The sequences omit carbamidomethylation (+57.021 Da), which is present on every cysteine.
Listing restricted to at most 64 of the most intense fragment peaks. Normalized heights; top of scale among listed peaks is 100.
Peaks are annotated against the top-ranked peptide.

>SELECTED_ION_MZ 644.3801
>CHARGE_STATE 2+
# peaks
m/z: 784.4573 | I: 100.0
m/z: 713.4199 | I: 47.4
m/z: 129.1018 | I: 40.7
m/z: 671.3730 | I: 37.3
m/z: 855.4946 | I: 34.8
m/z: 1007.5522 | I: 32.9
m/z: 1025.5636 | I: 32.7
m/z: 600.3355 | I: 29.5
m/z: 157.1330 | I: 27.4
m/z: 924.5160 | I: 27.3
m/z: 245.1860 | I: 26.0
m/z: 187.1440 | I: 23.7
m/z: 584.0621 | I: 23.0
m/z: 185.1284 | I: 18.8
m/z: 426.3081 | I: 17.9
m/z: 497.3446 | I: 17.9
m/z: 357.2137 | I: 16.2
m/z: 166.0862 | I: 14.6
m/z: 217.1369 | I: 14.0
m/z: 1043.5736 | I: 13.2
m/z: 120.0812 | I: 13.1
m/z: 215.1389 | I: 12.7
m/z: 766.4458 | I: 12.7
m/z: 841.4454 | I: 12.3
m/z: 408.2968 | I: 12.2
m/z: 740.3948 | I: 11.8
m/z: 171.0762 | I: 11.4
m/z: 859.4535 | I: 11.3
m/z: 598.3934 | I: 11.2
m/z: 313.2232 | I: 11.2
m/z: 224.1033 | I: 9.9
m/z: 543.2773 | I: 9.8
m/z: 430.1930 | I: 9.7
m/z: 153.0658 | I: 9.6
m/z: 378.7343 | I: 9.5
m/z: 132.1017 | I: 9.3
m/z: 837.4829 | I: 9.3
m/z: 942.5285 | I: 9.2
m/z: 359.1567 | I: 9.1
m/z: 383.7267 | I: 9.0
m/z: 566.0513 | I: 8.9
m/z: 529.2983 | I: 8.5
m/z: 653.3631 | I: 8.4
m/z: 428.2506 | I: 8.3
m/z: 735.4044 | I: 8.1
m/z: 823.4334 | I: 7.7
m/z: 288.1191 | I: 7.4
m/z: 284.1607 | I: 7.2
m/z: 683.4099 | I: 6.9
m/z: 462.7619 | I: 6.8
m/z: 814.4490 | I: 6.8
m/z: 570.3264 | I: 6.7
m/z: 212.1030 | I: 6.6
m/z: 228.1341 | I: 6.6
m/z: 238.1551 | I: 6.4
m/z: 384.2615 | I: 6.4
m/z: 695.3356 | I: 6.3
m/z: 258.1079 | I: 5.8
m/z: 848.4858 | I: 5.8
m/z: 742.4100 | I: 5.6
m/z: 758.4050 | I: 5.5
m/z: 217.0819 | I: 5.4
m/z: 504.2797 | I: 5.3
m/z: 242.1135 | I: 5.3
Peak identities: 132.1017 y1 +L; 245.1860 y2 +I; 185.1284 b2 +AI; 313.2232 b3 +K; 426.3081 b4 +L; 497.3446 b5 +A; 598.3934 b6 +T; 713.4199 b7 +D; 357.2137 b7^2; 784.4573 b8 +A; 855.4946 b9 +A; 428.2506 b9^2; 942.5285 b10 +S; 1043.5736 b11 +T; 408.2968 b4-18; 766.4458 b8-18; 383.7267 b8-18^2; 837.4829 b9-18; 924.5160 b10-18; 462.7619 b10-18^2; 1025.5636 b11-18; 157.1330 a2; 187.1440 int TI-28; 215.1389 int TI; 217.0819 int TD; 258.1079 int DAA; 288.1191 int ATD; 359.1567 int ATDA
Match: AIKLATDAASTIL
P(correct): 99%
Could also be: none
Molecular formula: C57H102N14O19 | Precursor error: +0.8 ppm | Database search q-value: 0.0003 | Source protein: T-complex protein 1 subunit theta (cct-8, Q9N358) | Protein positions: 505-517 | Measured neutral mass: 1286.746 Da | Residues the ladder does not order: A1-I2

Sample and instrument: Species: Caenorhabditis elegans. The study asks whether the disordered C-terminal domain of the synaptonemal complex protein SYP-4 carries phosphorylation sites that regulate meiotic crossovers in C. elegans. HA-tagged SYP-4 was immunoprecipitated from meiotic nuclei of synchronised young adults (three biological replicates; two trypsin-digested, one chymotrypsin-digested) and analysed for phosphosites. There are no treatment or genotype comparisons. Sample details: strain: syp-4::ha(ie29); gfp::cosa-1(meIs8); genotype: HA-tagged SYP-4, GFP-tagged COSA-1; material: meiotic nuclei from germline; time: young adult (48 hours after L1); medium: peptone-enriched nematode growth medium with E. coli OP50; treatment: bait: anti-HA antibody (SYP-4::HA); extract: anti-HA immunoprecipitation, in-gel digestion. Proteins were cut into peptides with chymotrypsin.